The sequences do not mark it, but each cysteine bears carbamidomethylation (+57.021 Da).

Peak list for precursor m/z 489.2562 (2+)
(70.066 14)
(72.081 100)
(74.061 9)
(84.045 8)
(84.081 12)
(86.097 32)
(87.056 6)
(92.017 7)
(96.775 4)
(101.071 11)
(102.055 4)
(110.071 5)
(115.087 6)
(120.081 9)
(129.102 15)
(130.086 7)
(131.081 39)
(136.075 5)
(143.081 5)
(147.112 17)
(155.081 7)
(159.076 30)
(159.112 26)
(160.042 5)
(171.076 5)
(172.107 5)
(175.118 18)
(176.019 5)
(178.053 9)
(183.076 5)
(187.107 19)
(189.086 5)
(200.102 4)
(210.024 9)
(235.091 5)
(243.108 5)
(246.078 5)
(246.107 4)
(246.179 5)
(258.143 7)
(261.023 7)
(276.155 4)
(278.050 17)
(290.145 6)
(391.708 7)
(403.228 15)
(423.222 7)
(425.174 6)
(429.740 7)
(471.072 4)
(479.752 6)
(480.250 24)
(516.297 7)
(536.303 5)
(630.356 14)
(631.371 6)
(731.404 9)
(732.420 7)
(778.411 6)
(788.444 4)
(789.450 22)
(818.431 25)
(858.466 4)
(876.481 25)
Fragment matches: y1 at 147.11, y2 at 276.16, y3 at 423.22, y4 at 536.30, y7 at 778.41, b2 at 200.10, y1-H2O at 129.10, y1-NH3 at 130.09, y2-H2O at 258.14, b2-NH3 at 183.08, b5-NH3 at 425.17, a1 at 101.07, a2 at 172.11, parent-H2O++ at 480.25, immonium Q-NH3 at 84.05, immonium K-NH3 at 84.08, immonium L/I at 86.10, immonium F at 120.08
Ranking:
* QAGGQLFQ(deam)K (confidence 0.85)
Error: +0.1 ppm; Bond coverage: 5 of 8; Order not fixed by the main ion series: Q1-A2, G3-Q5

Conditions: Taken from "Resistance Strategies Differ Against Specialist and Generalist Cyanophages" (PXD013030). Sample details: organism: Synechococcus; treatment: cyanophage infection. The enzyme used for digestion was trypsin. MS instrument: Q Exactive | fragmentation: HCD.